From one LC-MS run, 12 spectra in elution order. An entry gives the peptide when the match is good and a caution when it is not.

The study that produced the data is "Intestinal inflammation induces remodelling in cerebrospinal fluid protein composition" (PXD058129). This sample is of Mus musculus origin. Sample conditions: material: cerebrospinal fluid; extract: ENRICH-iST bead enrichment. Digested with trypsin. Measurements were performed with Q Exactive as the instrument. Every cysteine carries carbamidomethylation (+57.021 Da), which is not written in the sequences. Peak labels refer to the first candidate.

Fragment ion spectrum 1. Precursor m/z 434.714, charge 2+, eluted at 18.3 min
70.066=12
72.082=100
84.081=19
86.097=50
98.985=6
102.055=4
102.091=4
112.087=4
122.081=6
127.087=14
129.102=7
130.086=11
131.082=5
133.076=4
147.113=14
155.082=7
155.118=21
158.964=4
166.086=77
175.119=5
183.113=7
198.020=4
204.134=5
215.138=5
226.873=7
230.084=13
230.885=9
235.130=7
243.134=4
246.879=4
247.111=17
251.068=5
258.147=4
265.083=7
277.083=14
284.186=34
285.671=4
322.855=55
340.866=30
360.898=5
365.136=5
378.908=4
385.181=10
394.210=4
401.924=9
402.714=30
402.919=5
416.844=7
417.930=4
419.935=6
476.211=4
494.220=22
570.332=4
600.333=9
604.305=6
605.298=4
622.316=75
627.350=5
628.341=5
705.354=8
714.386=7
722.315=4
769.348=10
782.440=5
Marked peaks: 72.082 = V immonium, 622.316 = y_5, 86.097 = L/I immonium, 402.714 = precursor-CH4SO(2+), 84.081 = K-NH3 immonium, 247.111 = b_2, 147.113 = y_1, 70.066 = P immonium, 130.086 = y_1-NH3, 769.348 = y_6, 385.181 = y_6(2+), 705.354 = y_6-CH4SO, 129.102 = y_1-H2O, 183.113 = b_2-CH4SO, 604.305 = y_5-H2O, 722.315 = b_6, 394.210 = b_4-CH4SO, 476.211 = internal PNIE[Cation:Na]
Suggested sequence: VM[Oxidation]PNIEK with a sodium ion in place of a proton (+21.982 Da) (unlocalised) - 90%
Protein's organism: Mus musculus

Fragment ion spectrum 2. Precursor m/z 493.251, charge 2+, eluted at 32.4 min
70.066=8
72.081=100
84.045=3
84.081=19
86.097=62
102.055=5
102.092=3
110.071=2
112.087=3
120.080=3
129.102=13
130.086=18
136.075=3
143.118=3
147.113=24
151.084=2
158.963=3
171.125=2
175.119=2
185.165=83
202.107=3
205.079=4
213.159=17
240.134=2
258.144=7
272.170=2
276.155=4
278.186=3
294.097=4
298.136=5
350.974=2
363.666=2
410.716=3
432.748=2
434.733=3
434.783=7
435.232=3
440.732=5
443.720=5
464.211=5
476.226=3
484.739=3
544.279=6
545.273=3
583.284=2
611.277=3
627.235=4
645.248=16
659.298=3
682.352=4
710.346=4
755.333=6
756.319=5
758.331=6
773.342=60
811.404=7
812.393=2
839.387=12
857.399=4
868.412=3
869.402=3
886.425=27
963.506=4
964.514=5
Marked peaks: 72.081 = V immonium, 185.165 = a_2, 86.097 = L/I immonium, 773.342 = y_6, 886.425 = y_7, 147.113 = y_1, 84.081 = K-NH3 immonium, 130.086 = y_1-NH3, 213.159 = b_2, 129.102 = y_1-H2O, 839.387 = b_7, 258.144 = y_2-H2O, 755.333 = y_6-H2O, 756.319 = y_6-NH3, 443.720 = y_7(2+), 102.055 = E immonium, 464.211 = b_4, 276.155 = y_2, 710.346 = b_6, 682.352 = a_6, 611.277 = b_5, 869.402 = y_7-NH3, 659.298 = y_5, 868.412 = y_7-H2O, 120.080 = F immonium, 84.045 = E-H2O immonium, 484.739 = precursor-NH3(2+), 583.284 = a_5
Suggested sequence: VINDFVEK with a sodium ion in place of a proton (+21.982 Da) (unlocalised) - 90%

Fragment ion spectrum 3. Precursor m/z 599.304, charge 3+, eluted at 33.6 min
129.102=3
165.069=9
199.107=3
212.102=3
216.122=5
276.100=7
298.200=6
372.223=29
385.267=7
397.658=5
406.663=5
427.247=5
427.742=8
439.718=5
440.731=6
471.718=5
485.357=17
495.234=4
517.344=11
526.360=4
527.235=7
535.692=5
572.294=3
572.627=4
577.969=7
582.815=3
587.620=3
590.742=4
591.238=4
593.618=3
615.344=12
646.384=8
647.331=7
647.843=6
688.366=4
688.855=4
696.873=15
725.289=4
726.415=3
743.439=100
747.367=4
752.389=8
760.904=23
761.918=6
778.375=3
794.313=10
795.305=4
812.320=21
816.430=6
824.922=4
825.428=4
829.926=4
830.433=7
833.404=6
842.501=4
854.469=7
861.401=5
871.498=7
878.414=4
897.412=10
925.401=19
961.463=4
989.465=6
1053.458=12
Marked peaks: 743.439 = y_6, 372.223 = y_6(2+), 760.904 = y_13(2+), 812.320 = b_7, 925.401 = b_8, 696.873 = y_12(2+), 1053.458 = b_9, 517.344 = y_4, 897.412 = a_8, 794.313 = b_7-H2O, 752.389 = y_13-NH3(2+), 646.384 = y_5, 427.742 = y_7-NH3(2+), 276.100 = b_2, 577.969 = precursor-CH4SO(3+), 854.469 = y_7-NH3, 871.498 = y_7, 989.465 = b_9-CH4SO, 427.247 = y_7-H2O(2+), 861.401 = b_8-CH4SO, 825.428 = y_14(2+) isotope, 725.289 = b_6, 824.922 = y_14(2+), 688.366 = y_12-NH3(2+), 212.102 = b_2-CH4SO, 726.415 = y_6-NH3, 129.102 = y_1-H2O
Suggested sequence: M[Oxidation]QQVEASLQPETLRK with a sodium ion in place of a proton (+21.982 Da) (unlocalised) - 90%

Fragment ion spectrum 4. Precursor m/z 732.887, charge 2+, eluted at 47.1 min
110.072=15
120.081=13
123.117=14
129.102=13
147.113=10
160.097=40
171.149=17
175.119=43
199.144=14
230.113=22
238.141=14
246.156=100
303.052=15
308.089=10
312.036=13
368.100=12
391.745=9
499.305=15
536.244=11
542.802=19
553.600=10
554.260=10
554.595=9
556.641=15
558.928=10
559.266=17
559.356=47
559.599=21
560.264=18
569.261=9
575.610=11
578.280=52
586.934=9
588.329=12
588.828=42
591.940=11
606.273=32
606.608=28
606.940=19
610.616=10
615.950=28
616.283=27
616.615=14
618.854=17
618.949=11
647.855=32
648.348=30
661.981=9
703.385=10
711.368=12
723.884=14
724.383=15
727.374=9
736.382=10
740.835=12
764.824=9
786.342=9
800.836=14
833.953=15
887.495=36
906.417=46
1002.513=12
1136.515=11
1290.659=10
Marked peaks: 578.280 = b_5, 559.356 = y_5, 906.417 = b_9, 175.119 = y_1, 887.495 = y_9, 560.264 = b_5-H2O, 171.149 = a_2, 724.383 = precursor-H2O(2+) isotope, 199.144 = b_2, 723.884 = precursor-H2O(2+), 1002.513 = y_10, 1136.515 = y_11-NH3, 1290.659 = b_13
Suggested sequence: VVIEDGVGDAVLTR and a sodium ion in place of a proton (+21.982 Da), position not fixed by the fragments - 40%

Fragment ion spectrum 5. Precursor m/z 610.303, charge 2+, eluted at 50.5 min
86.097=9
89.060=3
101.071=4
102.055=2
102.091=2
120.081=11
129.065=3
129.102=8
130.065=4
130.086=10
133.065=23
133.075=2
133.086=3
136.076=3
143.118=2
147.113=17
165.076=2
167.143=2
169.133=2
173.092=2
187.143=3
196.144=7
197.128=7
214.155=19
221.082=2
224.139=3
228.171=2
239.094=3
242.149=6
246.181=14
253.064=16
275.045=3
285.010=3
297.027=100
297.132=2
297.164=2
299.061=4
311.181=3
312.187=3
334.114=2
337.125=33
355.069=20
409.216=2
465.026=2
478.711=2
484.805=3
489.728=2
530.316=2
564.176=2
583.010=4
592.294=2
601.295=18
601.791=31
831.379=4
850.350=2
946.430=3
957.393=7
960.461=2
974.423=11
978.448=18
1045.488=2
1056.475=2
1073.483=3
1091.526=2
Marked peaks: 601.791 = precursor-NH3(2+), 214.155 = a_2, 601.295 = precursor-H2O(2+), 978.448 = y_8, 147.113 = y_1, 246.181 = y_2, 974.423 = b_8, 120.081 = F immonium, 130.086 = y_1-NH3, 86.097 = L/I immonium, 129.102 = y_1-H2O, 957.393 = b_8-NH3, 242.149 = b_2, 831.379 = y_7, 101.071 = a_1, 224.139 = b_2-H2O, 1073.483 = b_9, 228.171 = y_2-H2O, 102.055 = E immonium, 1056.475 = b_9-NH3, 1091.526 = y_9, 489.728 = y_8(2+), 1045.488 = a_9
Suggested sequence: QIFSAEFEVK + a sodium ion in place of a proton (+21.982 Da) (site open) - 90%
Protein's organism: Mus musculus

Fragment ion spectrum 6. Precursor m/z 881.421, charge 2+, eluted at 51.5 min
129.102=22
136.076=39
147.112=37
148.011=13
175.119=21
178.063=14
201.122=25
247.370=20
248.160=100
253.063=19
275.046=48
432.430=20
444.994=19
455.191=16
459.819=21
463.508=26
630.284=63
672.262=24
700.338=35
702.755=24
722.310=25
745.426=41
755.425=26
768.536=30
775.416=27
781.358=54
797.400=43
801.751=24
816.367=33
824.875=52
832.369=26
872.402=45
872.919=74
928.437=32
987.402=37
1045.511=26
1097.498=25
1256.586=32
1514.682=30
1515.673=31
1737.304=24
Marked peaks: 248.160 = y_2, 781.358 = y_14(2+), 824.875 = y_15(2+), 797.400 = y_7, 136.076 = Y immonium, 147.112 = y_1, 816.367 = y_15-NH3(2+), 928.437 = y_8, 1515.673 = b_14 isotope, 1514.682 = b_14, 201.122 = b_2, 129.102 = y_1-H2O
Suggested sequence: ISYGNDALMPSLTETK and a sodium ion in place of a proton (+21.982 Da), position not fixed by the fragments - 40%

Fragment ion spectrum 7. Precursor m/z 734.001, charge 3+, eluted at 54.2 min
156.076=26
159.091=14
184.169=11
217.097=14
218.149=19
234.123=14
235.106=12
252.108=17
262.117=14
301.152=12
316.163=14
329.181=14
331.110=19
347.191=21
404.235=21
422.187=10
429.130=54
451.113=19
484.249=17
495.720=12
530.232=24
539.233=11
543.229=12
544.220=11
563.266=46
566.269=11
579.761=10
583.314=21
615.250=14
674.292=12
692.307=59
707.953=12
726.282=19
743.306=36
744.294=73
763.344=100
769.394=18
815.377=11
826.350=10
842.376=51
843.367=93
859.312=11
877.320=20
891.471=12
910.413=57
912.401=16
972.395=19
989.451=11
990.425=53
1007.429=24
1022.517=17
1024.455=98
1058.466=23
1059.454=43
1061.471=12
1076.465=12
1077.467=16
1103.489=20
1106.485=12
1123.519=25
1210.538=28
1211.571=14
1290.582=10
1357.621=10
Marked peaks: 763.344 = y_7, 1024.455 = y_9, 843.367 = b_7, 744.294 = b_6, 692.307 = y_6, 910.413 = y_8, 990.425 = b_8, 563.266 = y_5, 1059.454 = b_9-H2O, 1123.519 = y_10, 1007.429 = y_9-NH3, 530.232 = b_9-H2O(2+), 347.191 = y_3, 726.282 = b_6-H2O, 218.149 = y_2, 252.108 = b_2, 1077.467 = b_9, 615.250 = b_5, 234.123 = internal NF-CO, 217.097 = internal FS-H2O, 329.181 = y_3-H2O, 262.117 = internal NF, 235.106 = internal FS, 674.292 = y_6-H2O, 1106.485 = y_10-NH3, 301.152 = internal SVN, 495.720 = b_8(2+), 539.233 = b_9(2+), 544.220 = b_4, 579.761 = b_10-H2O(2+), 1357.621 = y_12, 1290.582 = b_11, 422.187 = b_7(2+)
Suggested sequence: NHYQ[Deamidated]AEVFSVNFAESEEAK - 80%; N[Deamidated]HYQAEVFSVNFAESEEAK - 10%

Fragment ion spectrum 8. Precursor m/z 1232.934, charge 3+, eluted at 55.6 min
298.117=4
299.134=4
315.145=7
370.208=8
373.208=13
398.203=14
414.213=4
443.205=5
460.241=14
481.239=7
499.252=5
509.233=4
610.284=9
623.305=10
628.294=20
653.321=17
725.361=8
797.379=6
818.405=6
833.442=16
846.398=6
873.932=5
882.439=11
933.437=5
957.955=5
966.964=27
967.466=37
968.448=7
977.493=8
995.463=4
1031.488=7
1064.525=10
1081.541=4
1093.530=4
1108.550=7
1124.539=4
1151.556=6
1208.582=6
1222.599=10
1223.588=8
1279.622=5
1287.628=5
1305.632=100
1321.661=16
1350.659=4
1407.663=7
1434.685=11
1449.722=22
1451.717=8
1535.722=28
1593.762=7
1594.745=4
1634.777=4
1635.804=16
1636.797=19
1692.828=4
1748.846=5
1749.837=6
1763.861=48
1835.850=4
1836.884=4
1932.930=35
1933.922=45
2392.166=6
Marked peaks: -
Suggested sequence: no confident match

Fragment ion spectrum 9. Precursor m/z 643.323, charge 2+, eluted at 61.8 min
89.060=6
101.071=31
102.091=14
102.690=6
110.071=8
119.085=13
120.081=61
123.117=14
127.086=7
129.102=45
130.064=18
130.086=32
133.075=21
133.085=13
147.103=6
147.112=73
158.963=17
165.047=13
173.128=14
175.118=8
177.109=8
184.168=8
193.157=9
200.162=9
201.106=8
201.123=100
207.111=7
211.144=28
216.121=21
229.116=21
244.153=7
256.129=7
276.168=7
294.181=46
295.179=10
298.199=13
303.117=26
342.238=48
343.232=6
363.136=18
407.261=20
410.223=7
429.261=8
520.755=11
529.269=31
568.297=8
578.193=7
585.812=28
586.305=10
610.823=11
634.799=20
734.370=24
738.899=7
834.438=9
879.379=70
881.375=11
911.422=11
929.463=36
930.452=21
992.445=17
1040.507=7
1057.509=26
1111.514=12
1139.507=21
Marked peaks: 201.123 = a_2, 147.112 = y_1, 879.379 = b_8, 120.081 = F immonium, 294.181 = y_2, 129.102 = y_1-H2O, 929.463 = y_8, 130.086 = y_1-NH3, 529.269 = y_9(2+), 101.071 = Q immonium, 585.812 = y_10(2+), 1057.509 = y_9, 229.116 = b_2, 634.799 = precursor-NH3(2+), 407.261 = y_3, 520.755 = y_9-NH3(2+), 1040.507 = y_9-NH3, 276.168 = y_2-H2O
Suggested sequence: DIQGSLQDIFK, carrying a sodium ion in place of a proton (+21.982 Da) at an undetermined site - 90%

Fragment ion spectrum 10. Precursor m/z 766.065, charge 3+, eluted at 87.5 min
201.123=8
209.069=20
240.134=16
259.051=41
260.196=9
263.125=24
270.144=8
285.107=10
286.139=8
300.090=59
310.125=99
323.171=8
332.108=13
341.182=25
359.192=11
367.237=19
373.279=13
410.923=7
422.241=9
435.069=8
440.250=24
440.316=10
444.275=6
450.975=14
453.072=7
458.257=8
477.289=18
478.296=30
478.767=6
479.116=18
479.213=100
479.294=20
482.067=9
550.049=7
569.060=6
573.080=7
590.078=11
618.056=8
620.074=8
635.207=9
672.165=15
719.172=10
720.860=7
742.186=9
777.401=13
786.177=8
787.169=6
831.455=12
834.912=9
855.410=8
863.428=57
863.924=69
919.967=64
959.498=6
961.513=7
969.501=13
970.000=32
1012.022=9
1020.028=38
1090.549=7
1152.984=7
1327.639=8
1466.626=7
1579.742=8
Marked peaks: -
Suggested sequence: none found

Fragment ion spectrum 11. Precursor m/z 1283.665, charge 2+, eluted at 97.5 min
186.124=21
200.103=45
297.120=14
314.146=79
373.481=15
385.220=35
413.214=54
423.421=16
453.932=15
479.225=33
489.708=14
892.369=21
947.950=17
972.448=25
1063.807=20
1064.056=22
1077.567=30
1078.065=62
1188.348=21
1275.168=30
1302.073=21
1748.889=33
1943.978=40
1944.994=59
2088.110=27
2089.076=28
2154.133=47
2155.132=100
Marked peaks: 2155.132 = y_20 isotope, 314.146 = b_3, 1078.065 = y_20(2+) isotope, 1944.994 = y_18 isotope, 413.214 = b_4, 2154.133 = y_20, 200.103 = b_2, 1943.978 = y_18, 385.220 = a_4, 479.225 = y_4, 1275.168 = precursor-NH3(2+), 1077.567 = y_20(2+), 2088.110 = b_20, 972.448 = y_9, 297.120 = b_3-NH3
Suggested sequence: AQNVPLPVSTLVEFVIAATDCTAK, carrying a sodium ion in place of a proton (+21.982 Da) at an undetermined site - 40%

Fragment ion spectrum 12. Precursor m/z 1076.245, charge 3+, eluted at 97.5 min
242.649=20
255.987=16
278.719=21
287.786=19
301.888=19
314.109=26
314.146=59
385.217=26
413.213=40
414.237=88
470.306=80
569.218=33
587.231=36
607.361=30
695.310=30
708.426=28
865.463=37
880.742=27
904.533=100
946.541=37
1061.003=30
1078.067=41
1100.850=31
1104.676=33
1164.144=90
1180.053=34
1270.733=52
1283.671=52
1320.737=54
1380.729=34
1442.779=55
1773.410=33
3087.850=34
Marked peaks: 904.533 = y_8, 470.306 = y_4, 1270.733 = y_23(2+), 946.541 = y_17(2+), 587.231 = b_6, 1380.729 = y_12, 569.218 = b_6-H2O, 607.361 = y_5, 708.426 = y_6
Suggested sequence: GGVEDEVTLSAYITIALLEM[Oxidation]SLPVTHPVVR at M+1 - 90%
Protein's organism: Mus musculus